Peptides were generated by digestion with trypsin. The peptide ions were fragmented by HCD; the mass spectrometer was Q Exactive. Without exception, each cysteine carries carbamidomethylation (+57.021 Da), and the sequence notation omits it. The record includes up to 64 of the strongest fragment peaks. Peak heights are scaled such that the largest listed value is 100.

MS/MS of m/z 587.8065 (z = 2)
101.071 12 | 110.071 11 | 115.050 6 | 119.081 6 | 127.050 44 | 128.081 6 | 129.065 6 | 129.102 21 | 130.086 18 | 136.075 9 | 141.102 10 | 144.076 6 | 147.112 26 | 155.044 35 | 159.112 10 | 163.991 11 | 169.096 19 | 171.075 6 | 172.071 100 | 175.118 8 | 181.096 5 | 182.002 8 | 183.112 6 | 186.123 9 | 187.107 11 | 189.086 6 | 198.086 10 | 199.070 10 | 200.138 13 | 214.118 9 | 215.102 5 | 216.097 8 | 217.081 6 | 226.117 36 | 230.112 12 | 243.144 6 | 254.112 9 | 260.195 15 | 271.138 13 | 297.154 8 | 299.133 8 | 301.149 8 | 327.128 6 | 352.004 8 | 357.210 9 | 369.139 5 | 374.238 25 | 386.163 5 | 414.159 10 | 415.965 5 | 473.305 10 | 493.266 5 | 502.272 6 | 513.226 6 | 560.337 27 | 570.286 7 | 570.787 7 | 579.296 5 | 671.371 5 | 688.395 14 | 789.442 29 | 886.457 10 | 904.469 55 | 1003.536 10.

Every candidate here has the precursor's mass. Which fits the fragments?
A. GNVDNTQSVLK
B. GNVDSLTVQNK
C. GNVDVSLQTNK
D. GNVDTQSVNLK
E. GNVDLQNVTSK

The answer is D, GNVDTQSVNLK. Matched b and y ion counts: 9 for A, 8 for B, 8 for C, 13 for D and 8 for E.

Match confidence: confident, 99%
Fragment matches: 147.112 [y1+], 260.195 [y2+], 374.238 [y3+], 473.305 [y4+], 560.337 [y5+], 688.395 [y6+], 789.442 [y7+], 904.469 [y8+], 1003.536 [y9+], 502.272 [y9++], 172.071 [b2+], 271.138 [b3+], 386.163 [b4+], 129.102 [y1-H2O+], 130.086 [y1-NH3+], 357.210 [y3-NH3+], 671.371 [y6-NH3+], 886.457 [y8-H2O+], 493.266 [y9-H2O++], 155.044 [b2-NH3+], 254.112 [b3-NH3+], 369.139 [b4-NH3+], 144.076 [a2+], 243.144 [a3+], 579.296 [precursor-NH3++], 159.112 [internal SV-CO], 169.096 [internal SV-H2O], 186.123 [internal NV-CO], 187.107 [internal SV], 189.086 [internal DT-CO], 198.086 [internal QS-H2O], 199.070 [internal DT-H2O], 214.118 [internal NV], 215.102 [internal VD], 216.097 [internal QS], 217.081 [internal DT], 230.112 [internal TQ], 301.149 [internal SVN], 101.071 [immonium Q]